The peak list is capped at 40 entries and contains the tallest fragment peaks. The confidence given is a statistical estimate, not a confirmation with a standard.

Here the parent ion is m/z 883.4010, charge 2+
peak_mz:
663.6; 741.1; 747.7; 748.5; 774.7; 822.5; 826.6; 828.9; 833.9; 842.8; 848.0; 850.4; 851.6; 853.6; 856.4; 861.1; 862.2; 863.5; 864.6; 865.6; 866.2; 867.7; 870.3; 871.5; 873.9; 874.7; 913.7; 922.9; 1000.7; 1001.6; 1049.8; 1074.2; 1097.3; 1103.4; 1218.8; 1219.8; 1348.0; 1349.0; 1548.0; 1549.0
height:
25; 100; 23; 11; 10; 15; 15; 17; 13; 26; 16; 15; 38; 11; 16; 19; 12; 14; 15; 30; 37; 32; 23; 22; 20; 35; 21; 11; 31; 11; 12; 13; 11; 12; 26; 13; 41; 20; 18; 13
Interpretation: AM(ox)TVEW(diox)SSYSQSLTK 0.90
Calculated mass: 1764.7876 Da; Cleavages seen: 7 of 14; Measured neutral mass: 1764.787 Da
Peaks accounted for:
663.6	y6
826.6	y7
913.7	y8
1000.7	y9
1218.8	y10
1348.0	y11
1548.0	y13
774.7	y13++
853.6	b7
874.7	parent-H2O++
1001.6	y9 iso1
1219.8	y10 iso1
1349.0	y11 iso1
1549.0	y13 iso1

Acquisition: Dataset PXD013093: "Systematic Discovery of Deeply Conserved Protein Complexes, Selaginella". Material from Selaginella moellendorffii was analysed. Experimental condition: run type: fraction series; material: green tissue; extract: native protein extract, size exclusion chromatography; fraction: SEC fraction 23. The protease used was trypsin. Spectrometer: Orbitrap Fusion Lumos. Fragment m/z values are accurate only to about 0.5.